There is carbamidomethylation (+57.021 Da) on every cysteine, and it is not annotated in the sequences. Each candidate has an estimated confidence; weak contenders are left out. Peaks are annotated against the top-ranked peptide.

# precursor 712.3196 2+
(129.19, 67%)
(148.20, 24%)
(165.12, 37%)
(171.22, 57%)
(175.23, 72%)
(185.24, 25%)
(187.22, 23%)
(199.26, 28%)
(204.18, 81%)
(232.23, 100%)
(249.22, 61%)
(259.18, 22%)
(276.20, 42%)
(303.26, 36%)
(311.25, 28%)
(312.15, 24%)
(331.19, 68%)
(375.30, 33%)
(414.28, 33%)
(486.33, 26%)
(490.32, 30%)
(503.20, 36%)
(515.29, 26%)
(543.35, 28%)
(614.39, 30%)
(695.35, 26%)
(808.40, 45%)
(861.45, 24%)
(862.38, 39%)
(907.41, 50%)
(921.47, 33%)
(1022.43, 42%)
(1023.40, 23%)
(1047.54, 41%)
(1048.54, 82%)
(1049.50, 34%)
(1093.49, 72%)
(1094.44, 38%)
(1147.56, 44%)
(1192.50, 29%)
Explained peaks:
175.23  y1+
490.32  y4+
907.41  y8+
1022.43  y9+
1093.49  y10+
1192.50  y11+
232.23  b2+
331.19  b3+
204.18  a2+
303.26  a3+
1023.40  y9+ iso1
1094.44  y10+ iso1
Proposed sequence: CAVADSCAVSIDR
Match probability: 0.99
PTMs: only the fixed ones; Formula: C55H94N18O22S2; Calculated mass: 1422.6231 Da; Error: +1.1 ppm; Protein: Uncharacterized protein YgeY (ygeY, P65809); Taxon: Escherichia coli; Observed mass: 1422.625 Da

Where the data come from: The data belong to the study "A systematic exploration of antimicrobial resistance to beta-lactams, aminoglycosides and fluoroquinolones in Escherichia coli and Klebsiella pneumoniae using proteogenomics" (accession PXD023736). The origin of the sample is Escherichia coli. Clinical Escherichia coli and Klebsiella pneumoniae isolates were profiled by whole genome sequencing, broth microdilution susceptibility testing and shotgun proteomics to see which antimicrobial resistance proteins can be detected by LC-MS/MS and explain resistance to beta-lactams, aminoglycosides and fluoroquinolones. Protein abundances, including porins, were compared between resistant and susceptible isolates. The sample: material: cell pellet; medium: Mueller-Hinton II broth; time: overnight culture. The digest was prepared with trypsin. Note that the data were acquired on Orbitrap Fusion Lumos with HCD fragmentation. MS2 resolution: low (0.5 m/z tolerance).